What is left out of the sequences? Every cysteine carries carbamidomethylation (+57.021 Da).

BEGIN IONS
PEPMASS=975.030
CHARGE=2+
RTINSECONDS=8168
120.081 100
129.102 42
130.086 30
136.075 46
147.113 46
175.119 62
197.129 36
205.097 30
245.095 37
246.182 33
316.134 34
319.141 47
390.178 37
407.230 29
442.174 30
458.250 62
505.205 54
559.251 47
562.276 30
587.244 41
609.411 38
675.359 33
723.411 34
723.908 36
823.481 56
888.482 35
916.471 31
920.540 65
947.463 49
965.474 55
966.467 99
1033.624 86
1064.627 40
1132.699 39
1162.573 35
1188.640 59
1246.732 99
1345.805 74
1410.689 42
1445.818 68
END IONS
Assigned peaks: y1+ +K = 147.113 | y2+ +V = 246.182 | y5+ +HLI = 609.411 | y8+ +SSH = 920.540 | y9+ +L = 1033.624 | y10+ +V = 1132.699 | y11+ +N = 1246.732 | y12+ +V = 1345.805 | b2+ +FG = 205.097 | b3+ +N = 319.141 | b4+ +A = 390.178 | b5+ +D = 505.205 | y1-H2O+ = 129.102 | y1-NH3+ = 130.086 | b6-NH3+ = 587.244 | imm F = 120.081
Match: FGNADVVNVLSSHHLIVK, 0.99
Calculated mass: 1948.0530 Da; Protein: Ankyrin repeat and LEM domain-containing protein 2 (ANKLE2, Q86XL3); Protein positions: 422-439; Organism: Homo sapiens

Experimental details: Sample: Homo sapiens. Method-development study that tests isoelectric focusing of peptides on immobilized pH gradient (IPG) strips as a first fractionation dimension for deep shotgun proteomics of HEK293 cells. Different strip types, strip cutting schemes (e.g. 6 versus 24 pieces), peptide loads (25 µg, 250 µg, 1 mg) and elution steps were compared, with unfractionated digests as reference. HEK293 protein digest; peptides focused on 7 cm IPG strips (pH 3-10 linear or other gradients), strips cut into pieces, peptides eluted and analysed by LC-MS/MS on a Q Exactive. Experimental condition: run type: fraction series; strain: HEK293; material: cells; dose: 250 µg peptide; fraction: 06. Proteins were proteolysed with trypsin. Ions fragmented via HCD.